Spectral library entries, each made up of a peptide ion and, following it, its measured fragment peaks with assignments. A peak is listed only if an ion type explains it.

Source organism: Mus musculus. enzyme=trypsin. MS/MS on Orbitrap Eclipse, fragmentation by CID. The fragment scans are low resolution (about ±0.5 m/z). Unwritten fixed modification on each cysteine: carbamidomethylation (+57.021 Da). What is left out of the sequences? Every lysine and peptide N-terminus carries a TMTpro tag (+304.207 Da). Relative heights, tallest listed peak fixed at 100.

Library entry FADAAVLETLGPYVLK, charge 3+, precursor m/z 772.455
451.47 35 y1
452.56 8 y1 M+1
462.62 24 y5^2
491.16 11 y6^2
497.04 10 b7^2
561.69 7 b8^2
564.58 43 y2
565.55 7 y2 M+1
602.91 18 b9-H2O^2
611.97 16 b9^2
659.80 100 b10-H2O^2
663.50 7 y3
668.65 16 b10^2
697.31 52 b11^2
745.67 3 b12^2
780.62 4 b5
827.27 11 b13^2
867.73 3 b14-H2O^2
876.91 82 b14^2
879.66 12 b6
880.68 5 b6 M+1
923.73 44 y5
924.67 22 y5 M+1
933.47 42 b15^2
980.72 60 y6
981.70 30 y6 M+1
992.76 3 b7
1121.76 5 b8
1335.88 9 b10
1336.86 7 b10 M+1
1392.92 13 b11
1393.88 10 b11 M+1
Assignment confidence: very high, 99%

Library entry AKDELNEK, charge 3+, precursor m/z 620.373
451.50 22 y1
462.39 100 b3^2
580.43 13 y2
583.41 21 b5^2
640.47 14 b6^2
694.53 22 y3
705.05 33 b7^2
742.51 14 y7^2
807.63 16 y4
923.76 7 b3
936.66 54 y5
Assignment confidence: very high, 99%

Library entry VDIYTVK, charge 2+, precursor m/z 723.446
404.40 34 b1
451.54 100 y1
519.51 84 b2
550.49 23 y2
632.70 44 b3
651.56 49 y3
714.54 29 parent-H2O^2
795.60 36 b4
814.81 73 y4
896.70 29 b5
927.75 87 y5
977.70 41 b6-H2O
995.77 66 b6
1042.75 65 y6
Assignment confidence: very high, 99%

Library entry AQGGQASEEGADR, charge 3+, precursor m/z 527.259
290.13 11 y2
409.29 100 b6^2
452.90 32 b7^2
504.47 15 b2
508.52 44 b8-H2O^2
517.52 6 b8^2
547.45 33 y5
581.72 27 b9^2
610.58 10 b10^2
618.58 11 b4
645.99 12 b11^2
676.51 27 y6
703.51 38 b12^2
746.54 13 b5
763.40 34 y7
764.33 4 y7 M+1
817.59 17 b6
834.54 14 y8
Assignment confidence: very high, 99%

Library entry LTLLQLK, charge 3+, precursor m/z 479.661
282.78 9 y2^2
346.82 22 y3^2
373.49 100 b4^2
403.44 5 y4^2
428.41 3 b5-H2O^2
437.55 58 b5^2
451.47 98 y1
452.44 10 y1 M+1
494.03 54 b6^2
564.55 50 y2
565.73 3 y2 M+1
632.66 47 b3
675.57 4 y3-NH3
692.73 10 y3
745.66 22 b4
746.58 4 b4 M+1
873.66 21 b5
874.63 5 b5 M+1
Assignment confidence: very high, 98%